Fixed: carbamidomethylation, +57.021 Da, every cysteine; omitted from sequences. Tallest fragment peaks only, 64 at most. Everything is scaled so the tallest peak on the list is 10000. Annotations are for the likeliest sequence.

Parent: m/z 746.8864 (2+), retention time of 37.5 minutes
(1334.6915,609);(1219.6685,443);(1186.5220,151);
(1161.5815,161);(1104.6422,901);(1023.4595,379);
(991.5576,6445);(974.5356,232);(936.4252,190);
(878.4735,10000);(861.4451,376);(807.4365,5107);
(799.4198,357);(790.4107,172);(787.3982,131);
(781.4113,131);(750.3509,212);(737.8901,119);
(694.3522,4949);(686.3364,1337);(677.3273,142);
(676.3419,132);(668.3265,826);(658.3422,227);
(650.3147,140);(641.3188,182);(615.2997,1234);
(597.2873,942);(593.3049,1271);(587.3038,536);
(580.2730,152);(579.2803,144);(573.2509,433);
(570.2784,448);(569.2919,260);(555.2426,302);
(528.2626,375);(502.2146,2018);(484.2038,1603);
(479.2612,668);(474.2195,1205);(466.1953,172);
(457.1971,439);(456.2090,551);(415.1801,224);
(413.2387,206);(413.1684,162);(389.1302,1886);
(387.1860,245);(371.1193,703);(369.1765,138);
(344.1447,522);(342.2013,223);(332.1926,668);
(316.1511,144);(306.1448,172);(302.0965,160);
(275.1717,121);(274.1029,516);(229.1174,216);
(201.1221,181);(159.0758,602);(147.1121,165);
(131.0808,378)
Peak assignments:
y1 +K: 147.11
y2 +Q: 275.17
y3 +G: 332.19
y4 +F: 479.26
y5 +N: 593.30
y6 +T: 694.35
y7 +I: 807.44
y8 +A: 878.47
y9 +L: 991.56
y10 +L: 1104.64
y11 +D: 1219.67
y12 +D: 1334.69
b2 +SA: 159.08
b3 +D: 274.10
b4 +D: 389.13
b5 +L: 502.21
b6 +L: 615.30
b7 +A: 686.34
b8 +I: 799.42
b11 +TNF: 1161.58
y6-H2O: 676.34
y6-NH3: 677.33
y7-NH3: 790.41
y8-NH3: 861.45
y9-NH3: 974.54
b4-H2O: 371.12
b5-H2O: 484.20
b6-H2O: 597.29
b7-H2O: 668.33
b8-H2O: 781.41
a2: 131.08
a5: 474.22
a6: 587.30
a7: 658.34
int(DL-CO): 201.12
int(DL): 229.12
int(ADD): 302.10
int(DLL): 342.20
int(DDL): 344.14
int(DLLA): 413.24
int(ADDL): 415.18
Best candidate: SADDLLAITNFGQK
Confidence in the match: very high
Modified residues: none; Chemical formula: C65H105N17O23; Protein: DNA-directed RNA polymerase subunit alpha (rpoA, A0A0D8FWV2); Location: 279-292; Species: Ferrimicrobium acidiphilum; Order not shown by the fragments: S1-A2
Probably mixed in: SAFYSWASNMEAK/2 at m/z 746.33, with b3 306.14, y7 750.35, y8 936.43, y9 1023.46, y10 1186.52

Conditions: Species of origin: Ferrimicrobium acidiphilum DSM 19497. Cells lysed in 1% SDS with sonication, reduced with TCEP, alkylated with iodoacetamide, chloroform-methanol precipitated, trypsin digested, SepPak cleaned, basic reverse phase fractionated into 12 fractions; nano C18 LC on Orbitrap Fusion, DDA HCD. Sample details: strain: DSM 19497; material: cells. The sample was digested using trypsin. Mass spectrometer: Orbitrap Fusion. Fragmentation method: HCD.